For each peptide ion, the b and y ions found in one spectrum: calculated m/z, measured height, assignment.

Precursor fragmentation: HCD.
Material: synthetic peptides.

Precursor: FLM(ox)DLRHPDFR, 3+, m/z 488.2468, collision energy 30
175.119 14 y1
219.111 2 y3^2+
261.160 14 b2
267.637 21 y4^2+
322.187 100 y2
414.217 5 y6^2+
437.214 5 y3
465.237 3 b7^2+
470.759 64 y7^2+
528.273 21 y8^2+
534.267 18 y4
571.277 5 b9^2+
601.790 81 y9^2+
658.332 33 y10^2+
671.326 8 y5
792.407 3 b6
929.466 2 b7

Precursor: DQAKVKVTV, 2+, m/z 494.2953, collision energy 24
118.086 8 y1
219.134 100 y2
244.093 91 b2
315.130 31 b3
318.202 9 y3
337.234 1 y6^2+
372.753 14 y7^2+
385.232 12 b7^2+
435.756 77 b8^2+
436.782 67 y8^2+
443.225 10 b4
446.297 21 y4
542.293 22 b5
545.366 37 y5
670.388 21 b6
673.461 38 y6
744.498 79 y7
769.457 67 b7
870.504 7 b8

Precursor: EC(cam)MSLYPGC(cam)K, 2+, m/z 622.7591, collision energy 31
147.113 2 y1
290.081 19 b2
307.143 9 y2
364.165 8 y3
421.121 2 b3
461.218 100 y4
558.238 1 y9^2+
621.237 1 b5
624.281 33 y5
737.365 10 y6
824.397 31 y7
955.438 22 y8
1115.468 1 y9

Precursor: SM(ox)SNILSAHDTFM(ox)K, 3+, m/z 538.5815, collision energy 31
147.113 21 y1
235.075 51 b2
294.148 10 y2
322.107 4 b3
397.679 23 y6^2+
433.197 11 y7^2+
441.217 5 y3
476.713 37 y8^2+
533.255 65 y9^2+
542.264 18 y4
549.234 6 b5
589.797 24 y10^2+
646.819 25 y11^2+
657.291 23 y5
690.335 100 y12^2+
794.350 24 y6
865.387 17 y7
952.419 54 y8
1065.503 37 y9

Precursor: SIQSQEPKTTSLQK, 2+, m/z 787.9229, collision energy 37
147.113 38 y1
201.123 51 b2
275.171 20 y2
329.182 46 b3
388.255 12 y3
416.214 10 b4
451.769 6 y8^2+
475.287 16 y4
544.273 5 b5
576.335 23 y5
580.320 5 y10^2+
623.836 7 y11^2+
673.315 7 b6
677.383 33 y6
805.478 10 y7
902.531 100 y8
1031.573 16 y9
1100.558 11 b10
1159.632 8 y10
1187.590 5 b11
1246.664 42 y11
1374.722 5 y12